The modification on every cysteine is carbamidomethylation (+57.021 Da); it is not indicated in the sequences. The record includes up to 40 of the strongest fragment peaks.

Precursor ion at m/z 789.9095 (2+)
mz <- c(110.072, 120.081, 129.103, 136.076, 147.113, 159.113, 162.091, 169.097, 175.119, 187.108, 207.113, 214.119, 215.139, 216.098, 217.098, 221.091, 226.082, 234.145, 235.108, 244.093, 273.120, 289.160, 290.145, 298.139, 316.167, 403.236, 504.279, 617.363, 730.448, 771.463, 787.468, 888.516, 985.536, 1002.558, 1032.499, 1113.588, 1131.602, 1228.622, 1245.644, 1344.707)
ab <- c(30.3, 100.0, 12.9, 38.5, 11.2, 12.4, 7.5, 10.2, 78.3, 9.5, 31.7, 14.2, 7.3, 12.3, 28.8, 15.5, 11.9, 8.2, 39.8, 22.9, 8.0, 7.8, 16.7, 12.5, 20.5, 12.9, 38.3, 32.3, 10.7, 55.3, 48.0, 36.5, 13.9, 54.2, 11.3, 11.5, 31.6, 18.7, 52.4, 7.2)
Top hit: FSVNENTGLLTIDR [99%]
Modified residues: none
Molecular formula: C68H111N19O24
Calculated mass: 1577.8049 Da
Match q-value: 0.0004
Order not shown by the fragments: F1-S2, T11-I12
Labelled peaks:
F immonium: 120.08
SV-CO internal: 159.11
SV-H2O internal: 169.10
y1: 175.12
SV internal: 187.11
a2: 207.11
VN internal: 214.12
LT internal: 215.14
NT internal: 216.10
b2-H2O: 217.10
NE-H2O internal: 226.08
b2: 235.11
NE internal: 244.09
y2-NH3: 273.12
y2: 290.15
b3-H2O: 316.17
y4: 504.28
y5: 617.36
y6: 730.45
y7: 787.47
y8: 888.52
y9-NH3: 985.54
y9: 1002.56
y10-H2O: 1113.59
y10: 1131.60
y11-NH3: 1228.62
y11: 1245.64
y12: 1344.71

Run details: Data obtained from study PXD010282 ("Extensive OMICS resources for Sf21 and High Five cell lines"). Species in the dataset: Spodoptera frugiperda and Trichoplusia ni. Recorded for this sample: strain: Sf21; material: cells; extract: tryptic peptides, high pH reversed-phase prefractionated; method: MaxQuant Andromeda peak list, HCD FTMS. Digestion enzyme: trypsin. Fragment m/z values are singly charged equivalents where a charge could be assigned, and as recorded otherwise.